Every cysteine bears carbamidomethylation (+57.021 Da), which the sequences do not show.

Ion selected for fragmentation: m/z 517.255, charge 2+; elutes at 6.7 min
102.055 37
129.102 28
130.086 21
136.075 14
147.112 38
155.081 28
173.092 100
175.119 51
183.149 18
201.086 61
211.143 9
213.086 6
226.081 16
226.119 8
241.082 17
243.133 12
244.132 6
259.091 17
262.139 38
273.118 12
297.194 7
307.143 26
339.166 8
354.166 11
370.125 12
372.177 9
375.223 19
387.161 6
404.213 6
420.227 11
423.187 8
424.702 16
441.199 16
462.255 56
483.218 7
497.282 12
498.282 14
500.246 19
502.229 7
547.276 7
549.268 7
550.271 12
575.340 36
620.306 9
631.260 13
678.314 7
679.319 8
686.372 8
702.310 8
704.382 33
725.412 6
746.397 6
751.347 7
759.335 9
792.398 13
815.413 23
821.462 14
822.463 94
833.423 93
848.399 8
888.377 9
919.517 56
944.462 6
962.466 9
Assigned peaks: y1+ = 147.112, y2+ = 262.139, y3+ = 375.223, y4+ = 462.255, y5+ = 575.340, y6+ = 704.382, y7+ = 833.423, y8+ = 962.466, b2+ = 201.086, y1-H2O+ = 129.102, y1-NH3+ = 130.086, y6-H2O+ = 686.372, y7-H2O+ = 815.413, y8-H2O+ = 944.462, a2+ = 173.092, internal EE-H2O = 241.082, internal EL = 243.133, internal EE = 259.091, internal EEL-H2O = 354.166, internal EEL = 372.177, immonium E = 102.055
Hits:
1. AEEELSIDK, 99%
Elemental formula: C43H72N10O19 | Calculated mass: 1032.4975 Da | Backbone bonds with an ion: 8 of 8 | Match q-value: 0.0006

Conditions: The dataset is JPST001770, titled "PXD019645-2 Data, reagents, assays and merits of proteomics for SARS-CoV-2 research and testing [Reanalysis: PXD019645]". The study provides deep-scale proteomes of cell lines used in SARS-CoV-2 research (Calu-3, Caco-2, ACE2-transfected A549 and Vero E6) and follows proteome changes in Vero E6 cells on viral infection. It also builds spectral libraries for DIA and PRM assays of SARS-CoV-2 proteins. Protease used: trypsin. Instrument for these spectra: Orbitrap Fusion Lumos.